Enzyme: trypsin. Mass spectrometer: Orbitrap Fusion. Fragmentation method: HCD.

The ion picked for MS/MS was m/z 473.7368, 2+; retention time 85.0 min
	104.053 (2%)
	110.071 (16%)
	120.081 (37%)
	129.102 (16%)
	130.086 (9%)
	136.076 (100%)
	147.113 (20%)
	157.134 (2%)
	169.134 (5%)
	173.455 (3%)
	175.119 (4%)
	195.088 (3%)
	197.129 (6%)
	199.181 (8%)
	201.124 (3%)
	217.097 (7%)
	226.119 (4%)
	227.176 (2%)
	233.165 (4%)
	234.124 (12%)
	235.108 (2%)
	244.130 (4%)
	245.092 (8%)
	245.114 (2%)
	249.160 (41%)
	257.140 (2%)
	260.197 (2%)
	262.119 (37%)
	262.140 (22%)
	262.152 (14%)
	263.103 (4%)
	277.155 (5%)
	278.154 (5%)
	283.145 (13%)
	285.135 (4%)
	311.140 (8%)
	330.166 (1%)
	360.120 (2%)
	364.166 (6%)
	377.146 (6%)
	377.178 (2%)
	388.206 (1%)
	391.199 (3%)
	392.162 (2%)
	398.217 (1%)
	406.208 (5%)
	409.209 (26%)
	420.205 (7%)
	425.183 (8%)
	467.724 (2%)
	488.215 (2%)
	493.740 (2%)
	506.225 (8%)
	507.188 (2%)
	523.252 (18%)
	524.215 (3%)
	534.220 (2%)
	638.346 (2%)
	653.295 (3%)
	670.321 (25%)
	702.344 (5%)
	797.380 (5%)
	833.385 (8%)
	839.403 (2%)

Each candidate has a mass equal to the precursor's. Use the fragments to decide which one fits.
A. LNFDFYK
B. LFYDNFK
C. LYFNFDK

C; LYFNFDK.

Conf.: near certain
Assigned peaks:
120.081: imm F
129.102: y1-H2O
130.086: y1-NH3
136.076: imm Y
147.113: y1
234.124: internal-FN-CO
235.108: internal-FD-CO
244.130: y2-H2O
245.114: y2-NH3
249.160: a2
262.119: internal-FN
262.140: y2
263.103: internal-FD
277.155: b2
283.145: internal-YF-CO
311.140: internal-YF
377.146: internal-NFD
391.199: y3-H2O
409.209: y3
425.183: internal-YFN
506.225: y4-NH3
523.252: y4
524.215: internal-FNFD
653.295: y5-NH3
670.321: y5
833.385: y6